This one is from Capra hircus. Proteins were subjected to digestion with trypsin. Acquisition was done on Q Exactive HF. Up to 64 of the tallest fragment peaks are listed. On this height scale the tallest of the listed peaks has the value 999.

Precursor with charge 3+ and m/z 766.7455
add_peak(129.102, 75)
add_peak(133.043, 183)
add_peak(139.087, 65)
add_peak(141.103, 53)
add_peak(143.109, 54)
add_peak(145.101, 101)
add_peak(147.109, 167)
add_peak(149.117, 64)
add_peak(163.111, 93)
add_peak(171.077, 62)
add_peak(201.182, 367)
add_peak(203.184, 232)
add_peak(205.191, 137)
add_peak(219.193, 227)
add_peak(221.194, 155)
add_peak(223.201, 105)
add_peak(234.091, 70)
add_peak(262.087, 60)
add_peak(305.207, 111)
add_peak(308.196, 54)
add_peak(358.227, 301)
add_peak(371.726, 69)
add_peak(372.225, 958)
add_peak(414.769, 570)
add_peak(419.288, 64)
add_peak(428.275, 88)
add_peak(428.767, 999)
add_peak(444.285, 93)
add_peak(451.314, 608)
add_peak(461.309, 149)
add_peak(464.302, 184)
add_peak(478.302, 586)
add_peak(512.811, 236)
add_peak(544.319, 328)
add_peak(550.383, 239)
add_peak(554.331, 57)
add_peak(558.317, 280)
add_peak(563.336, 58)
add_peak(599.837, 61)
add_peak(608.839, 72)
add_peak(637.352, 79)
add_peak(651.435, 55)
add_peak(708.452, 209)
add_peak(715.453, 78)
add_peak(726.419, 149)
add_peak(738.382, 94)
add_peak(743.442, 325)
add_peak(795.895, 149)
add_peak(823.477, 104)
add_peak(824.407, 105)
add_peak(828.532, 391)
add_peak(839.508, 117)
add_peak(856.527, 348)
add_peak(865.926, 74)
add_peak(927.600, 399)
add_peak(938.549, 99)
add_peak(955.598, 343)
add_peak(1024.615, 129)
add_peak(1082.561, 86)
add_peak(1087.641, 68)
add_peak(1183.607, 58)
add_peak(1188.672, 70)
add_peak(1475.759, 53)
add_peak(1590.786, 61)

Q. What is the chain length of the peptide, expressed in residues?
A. A total of 16 residues.

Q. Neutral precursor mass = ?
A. With 1.00728 as the proton mass, (m/z − 1.00728) × 3 = 2297.215 Da.

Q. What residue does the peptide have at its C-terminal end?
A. Lysine [K].

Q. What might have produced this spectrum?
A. (itraq8)-RGPQLVC(cam)TGSDDGTVK(itraq8), very strong

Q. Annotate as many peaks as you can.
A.
451.314 → y1
550.383 → y2
651.435 → y3
708.452 → y4
823.477 → y5
1082.561 → y8
1183.607 → y9
461.309 → b1
308.196 → b3(2+)
743.442 → b4
372.225 → b4(2+)
856.527 → b5
428.767 → b5(2+)
955.598 → b6
478.302 → b6(2+)
558.317 → b7(2+)
608.839 → b8(2+)
637.352 → b9(2+)
1475.759 → b11
738.382 → b11(2+)
1590.786 → b12
795.895 → b12(2+)
824.407 → b13(2+)
726.419 → b4-NH3
839.508 → b5-NH3
599.837 → b8-H2O(2+)
865.926 → b14-H2O(2+)
715.453 → a4
828.532 → a5
927.600 → a6
234.091 → internal C(cam)T-CO
262.087 → internal C(cam)T
133.043 → imm C(cam)

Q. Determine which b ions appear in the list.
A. b1, b3, b4, b5, b6, b7, b8, b9, b11, b12 and b13.